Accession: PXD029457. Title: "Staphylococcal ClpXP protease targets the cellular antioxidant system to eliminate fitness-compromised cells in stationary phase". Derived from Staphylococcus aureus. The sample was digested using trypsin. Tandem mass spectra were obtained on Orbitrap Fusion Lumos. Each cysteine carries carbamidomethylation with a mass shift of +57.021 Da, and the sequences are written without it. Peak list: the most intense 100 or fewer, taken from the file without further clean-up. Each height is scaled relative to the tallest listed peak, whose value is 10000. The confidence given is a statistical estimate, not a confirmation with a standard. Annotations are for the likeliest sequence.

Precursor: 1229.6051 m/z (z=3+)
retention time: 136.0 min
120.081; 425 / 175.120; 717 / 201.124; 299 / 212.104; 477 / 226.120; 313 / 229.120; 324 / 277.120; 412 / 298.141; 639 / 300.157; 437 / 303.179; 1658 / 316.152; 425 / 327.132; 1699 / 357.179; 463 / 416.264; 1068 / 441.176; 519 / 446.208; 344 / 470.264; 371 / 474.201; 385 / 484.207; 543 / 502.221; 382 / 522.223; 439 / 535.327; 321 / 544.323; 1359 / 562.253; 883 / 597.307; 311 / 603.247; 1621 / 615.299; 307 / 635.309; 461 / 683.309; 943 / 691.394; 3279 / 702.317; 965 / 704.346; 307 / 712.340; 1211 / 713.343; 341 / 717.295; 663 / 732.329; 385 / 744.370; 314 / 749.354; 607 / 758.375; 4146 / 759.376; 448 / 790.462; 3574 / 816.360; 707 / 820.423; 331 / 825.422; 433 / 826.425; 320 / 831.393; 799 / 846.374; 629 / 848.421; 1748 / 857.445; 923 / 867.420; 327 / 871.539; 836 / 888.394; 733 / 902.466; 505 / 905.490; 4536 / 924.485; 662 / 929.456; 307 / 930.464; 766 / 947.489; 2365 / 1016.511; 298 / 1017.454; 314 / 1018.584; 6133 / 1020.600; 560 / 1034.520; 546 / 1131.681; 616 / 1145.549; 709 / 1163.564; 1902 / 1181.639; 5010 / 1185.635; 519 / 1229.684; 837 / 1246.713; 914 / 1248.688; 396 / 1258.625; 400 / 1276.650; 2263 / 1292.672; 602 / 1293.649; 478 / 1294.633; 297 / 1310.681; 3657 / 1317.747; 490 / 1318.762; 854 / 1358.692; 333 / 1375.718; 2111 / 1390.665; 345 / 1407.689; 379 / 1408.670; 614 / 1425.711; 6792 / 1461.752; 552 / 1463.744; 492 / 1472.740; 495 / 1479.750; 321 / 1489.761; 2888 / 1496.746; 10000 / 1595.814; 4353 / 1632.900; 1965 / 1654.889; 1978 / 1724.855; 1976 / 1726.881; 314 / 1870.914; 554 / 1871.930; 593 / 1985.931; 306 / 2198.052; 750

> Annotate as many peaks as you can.
y1+ +R 175.120, y3+ +GA 303.179, y4+ +I 416.264, y5+ +Q 544.323, y6+ +F 691.394, y7+ +V 790.462, y8+ +D 905.490, y10+ +YL 1181.639, y11+ +E 1310.681, y12+ +D 1425.711, y13+ +A 1496.746, y14+ +V 1595.814, y15+ +E 1724.855, y19+ 2198.052, b4+ 522.223, b5+ +L 635.309, b6+ +N 749.354, b7+ +V 848.421, b8+ +V 947.489, b9+ +S 1034.520, b10+ +E 1163.564, b11+ +I 1276.650, b12+ +V 1375.718, b13+ +N 1489.761, y11-H2O+ 1292.672, y11-NH3+ 1293.649, y12-H2O+ 1407.689, y12-H2O++ 704.346, b2-H2O+ 226.120, b6-NH3+ 732.329, b7-NH3+ 831.393, b8-NH3+ 930.464, b9-H2O+ 1016.511, b10-H2O+ 1145.549, b12-NH3+ 1358.692, b13-NH3+ 1472.740, a7+ 820.423, internal-DL-CO 201.124, internal-NP 212.104, internal-DL 229.120, internal-FE 277.120, internal-VSE-H2O 298.141, internal-EVA 300.157, internal-VSE 316.152, internal-PND 327.132, internal-NPND 441.176, internal-PNDF 474.201, internal-PNDFE 603.247, internal-PNDFEV 702.317, imm. F 120.081

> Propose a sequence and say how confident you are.
  DKYDLNVVSEIVNPNDFEVADEYLDVFQIGAR (99%)